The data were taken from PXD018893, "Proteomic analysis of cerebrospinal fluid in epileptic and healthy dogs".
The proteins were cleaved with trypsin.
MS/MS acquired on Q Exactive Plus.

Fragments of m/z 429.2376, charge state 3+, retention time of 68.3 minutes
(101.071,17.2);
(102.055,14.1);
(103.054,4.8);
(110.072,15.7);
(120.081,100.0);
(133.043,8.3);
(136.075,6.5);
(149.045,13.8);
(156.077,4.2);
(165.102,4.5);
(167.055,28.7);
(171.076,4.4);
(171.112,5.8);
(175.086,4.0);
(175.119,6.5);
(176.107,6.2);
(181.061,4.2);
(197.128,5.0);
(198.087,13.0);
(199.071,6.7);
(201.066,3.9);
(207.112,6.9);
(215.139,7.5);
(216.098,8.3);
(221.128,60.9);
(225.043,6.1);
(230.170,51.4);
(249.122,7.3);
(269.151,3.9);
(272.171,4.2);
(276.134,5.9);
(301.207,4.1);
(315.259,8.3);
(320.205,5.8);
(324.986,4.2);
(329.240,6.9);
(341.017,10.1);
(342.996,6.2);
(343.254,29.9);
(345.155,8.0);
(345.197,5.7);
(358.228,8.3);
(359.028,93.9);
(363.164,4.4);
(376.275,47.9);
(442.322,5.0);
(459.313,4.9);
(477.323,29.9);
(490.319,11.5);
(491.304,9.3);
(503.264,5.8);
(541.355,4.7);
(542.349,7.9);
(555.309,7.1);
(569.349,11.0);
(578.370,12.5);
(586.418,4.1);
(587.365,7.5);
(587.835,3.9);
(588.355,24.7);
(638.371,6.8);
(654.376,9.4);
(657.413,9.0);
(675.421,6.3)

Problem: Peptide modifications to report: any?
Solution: Yes, a TMT 6/10/11-plex tag on K9.

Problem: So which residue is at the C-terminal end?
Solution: The residue is lysine (K).

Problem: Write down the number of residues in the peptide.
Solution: Peptide length = 9 residues.

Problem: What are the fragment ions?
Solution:
* 376.275 = y1 +K[TMT6plex]
* 477.323 = y2 +T
* 578.370 = y3 +T
* 675.421 = y4 +P
* 249.122 = b2 +TF
* 459.313 = y2-H2O
* 657.413 = y4-H2O
* 221.128 = a2
* 345.155 = internal FQS-H2O
* 363.164 = internal FQS
* 101.071 = immonium Q
* 120.081 = immonium F
* 230.170 = intact tag

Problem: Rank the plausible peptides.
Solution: TFQSFPTTK[TMT6plex]
Probability: 99%

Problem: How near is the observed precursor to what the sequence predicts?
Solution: The mass error is -0.6 ppm, as the calculated m/z is 429.2378.